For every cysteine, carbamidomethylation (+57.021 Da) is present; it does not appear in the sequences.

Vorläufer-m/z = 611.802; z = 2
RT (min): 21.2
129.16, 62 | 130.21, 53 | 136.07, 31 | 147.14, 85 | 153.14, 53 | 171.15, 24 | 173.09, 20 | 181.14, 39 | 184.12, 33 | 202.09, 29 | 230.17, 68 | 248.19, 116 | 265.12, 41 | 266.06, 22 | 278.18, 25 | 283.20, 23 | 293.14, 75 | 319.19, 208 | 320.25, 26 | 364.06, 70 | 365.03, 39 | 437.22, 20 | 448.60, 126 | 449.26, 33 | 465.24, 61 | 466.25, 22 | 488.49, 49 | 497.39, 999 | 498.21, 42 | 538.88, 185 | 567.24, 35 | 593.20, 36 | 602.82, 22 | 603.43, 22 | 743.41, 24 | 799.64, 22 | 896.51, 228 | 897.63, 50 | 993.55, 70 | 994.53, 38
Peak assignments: 497.39 (y9^2), 896.51 (y8), 319.19 (y3), 538.88 (y10-H2O^2), 448.60 (y8^2), 147.14 (y1), 993.55 (y9), 230.17 (b3), 465.24 (y4-NH3), 897.63 (y8 isotope), 994.53 (y9 isotope), 136.07 (Imm-Y), 202.09 (a3), 466.25 (y4-NH3 isotope), 602.82 (prec-H2O^2)
ID: AGTPPETSYTAK [almost certain]
Formula: C53H83N13O20
Bonds covered: 4 of 11
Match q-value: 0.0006
Protein match: Phosphoribosyl-ATP pyrophosphatase (hisE, A0A2N9ARZ1)
Position in protein: 26-37
Taxon: Methylorubrum extorquens
Observed mass: 1221.589 Da
Order not fixed by the main ion series: A1-T3, P5-Y9, T10-A11

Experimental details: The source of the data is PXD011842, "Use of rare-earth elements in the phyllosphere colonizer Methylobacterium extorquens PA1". The analysed material came from Methylorubrum extorquens PA1. The sample: strain: PA1; material: bacterial cells. For digestion, trypsin was used. Instrument: Orbitrap Fusion (fragmentation by HCD). Fragments were measured at unit resolution, so match them within 0.5 m/z.